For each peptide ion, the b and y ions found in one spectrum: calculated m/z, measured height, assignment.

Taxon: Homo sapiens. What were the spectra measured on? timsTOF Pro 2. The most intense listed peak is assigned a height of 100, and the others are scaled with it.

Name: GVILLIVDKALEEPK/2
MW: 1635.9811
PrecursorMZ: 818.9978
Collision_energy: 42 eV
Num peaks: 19
244.166 26 y2
270.181 74 b3
373.208 55 y3
383.265 51 b4
496.349 100 b5
502.251 80 y4
609.433 76 b6
615.335 32 y5
686.372 68 y6
708.502 72 b7
814.467 51 y7
929.494 37 y8
1022.661 73 b10
1028.562 42 y9
1141.646 47 y10
1254.730 71 y11
1264.787 45 b12
1367.814 24 y12
1393.830 34 b13

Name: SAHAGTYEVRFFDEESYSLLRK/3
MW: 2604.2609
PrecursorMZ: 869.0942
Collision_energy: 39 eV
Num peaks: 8
296.135 41 b3
525.242 40 b6
562.801 73 y9++
817.348 32 b8
870.387 36 b15++
995.552 14 y8
1120.055 53 y18++
1155.574 100 y19++

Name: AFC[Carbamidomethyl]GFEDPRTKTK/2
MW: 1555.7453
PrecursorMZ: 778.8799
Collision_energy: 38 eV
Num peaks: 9
583.233 100 b5
712.276 81 b6
730.457 62 y6
827.303 76 b7
845.484 31 y7
974.527 62 y8
1121.595 47 y9
1178.616 22 y10
1338.647 32 y11

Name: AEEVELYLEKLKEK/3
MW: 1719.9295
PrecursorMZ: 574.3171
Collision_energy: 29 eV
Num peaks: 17
330.130 31 b3
517.334 16 y4
525.813 21 y8++
582.355 46 y9++
645.429 22 y5
646.877 21 y10++
696.411 100 y11++
723.398 26 b12++
760.932 63 y12++
774.472 5 y6
825.453 21 y13++
834.388 20 b7
887.556 17 y7
1050.619 28 y8
1163.703 14 y9
1292.746 12 y10
1391.814 13 y11

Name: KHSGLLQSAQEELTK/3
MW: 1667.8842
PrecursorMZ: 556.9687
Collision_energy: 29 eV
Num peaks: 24
248.160 33 y2
266.161 44 b2
353.193 40 b3
361.245 31 y3
374.198 72 y6++
382.724 60 b7++
409.716 52 y7++
426.240 55 b8++
461.759 83 b9++
490.287 70 y4
523.299 40 b5
573.804 50 y10++
619.330 65 y5
636.383 74 b6
654.831 69 b12++
747.388 49 y6
761.897 46 b14++
764.441 28 b7
770.902 23 y14++
818.425 100 y7
851.473 29 b8
905.457 92 y8
922.510 24 b9
1033.516 35 y9

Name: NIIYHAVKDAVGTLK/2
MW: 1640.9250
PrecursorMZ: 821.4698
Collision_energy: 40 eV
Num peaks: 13
341.218 75 b3
418.266 92 y4
588.372 100 y6
641.341 61 b5
712.378 56 b6
811.446 67 b7
831.493 43 y8
930.562 63 y9
939.541 45 b8
1001.599 73 y10
1054.568 67 b9
1125.605 37 b10
1138.658 61 y11

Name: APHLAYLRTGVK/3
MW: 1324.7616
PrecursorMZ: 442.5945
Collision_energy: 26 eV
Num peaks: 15
306.156 25 b3
404.250 17 y4
418.753 19 y7++
419.240 14 b4
454.272 45 y8++
510.814 34 y9++
540.801 12 b10++
579.343 100 y10++
590.335 20 b11++
627.870 6 y11++
673.436 13 y6
766.425 21 b7
836.499 14 y7
907.536 13 y8
1020.620 20 y9

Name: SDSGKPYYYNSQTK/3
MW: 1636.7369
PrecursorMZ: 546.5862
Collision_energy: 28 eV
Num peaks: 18
370.682 59 y6++
376.219 33 y3
449.701 69 b8++
452.214 52 y7++
463.251 27 y4
577.294 78 y5
582.272 47 y9++
588.254 39 b10++
646.320 39 y10++
674.830 57 y11++
718.346 75 y12++
735.331 38 b7
740.357 100 y6
775.860 56 y13++
898.394 51 b8
903.421 41 y7
1066.484 31 y8
1163.537 44 y9

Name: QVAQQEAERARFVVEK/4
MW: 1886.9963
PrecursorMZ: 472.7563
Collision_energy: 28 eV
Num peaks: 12
276.155 50 y2
375.224 50 y3
427.230 42 b4
502.804 41 y8++
520.760 47 b9++
602.844 67 y10++
621.361 22 y5
667.365 54 y11++
731.394 100 y12++
795.423 54 y13++
871.453 70 b15++
880.476 28 y15++

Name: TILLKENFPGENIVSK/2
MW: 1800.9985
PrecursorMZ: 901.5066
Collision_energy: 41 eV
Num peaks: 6
446.297 74 y4
560.340 63 y5
843.457 46 y8
990.525 65 y9
1233.611 79 y11
1242.673 100 b11

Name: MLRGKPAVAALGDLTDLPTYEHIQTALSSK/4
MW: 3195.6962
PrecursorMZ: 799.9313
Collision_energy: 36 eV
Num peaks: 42
321.177 39 y3
377.723 76 b7++
427.257 100 b8++
434.261 46 y4
462.776 44 b9++
492.777 57 y9++
498.295 60 b10++
505.298 45 y5
554.837 80 b11++
583.347 67 b12++
586.349 39 b5
606.346 25 y6
640.861 42 b13++
683.402 53 b6
689.354 63 y12++
697.403 28 b14++
734.404 54 y7
737.880 72 y13++
747.927 47 b15++
754.439 26 b7
794.422 51 y14++
805.440 57 b16++
847.488 30 y8
851.936 44 y15++
853.508 37 b8
861.982 56 b17++
902.460 42 y16++
924.545 12 b9
959.002 69 y17++
984.547 49 y9
995.582 45 b10
1016.515 85 y18++
1042.564 43 b20++
1045.026 38 y19++
1101.568 53 y20++
1107.085 36 b21++
1113.590 20 y10
1137.087 12 y21++
1172.605 58 y22++
1222.139 42 y23++
1474.754 19 y13
1476.793 22 y28++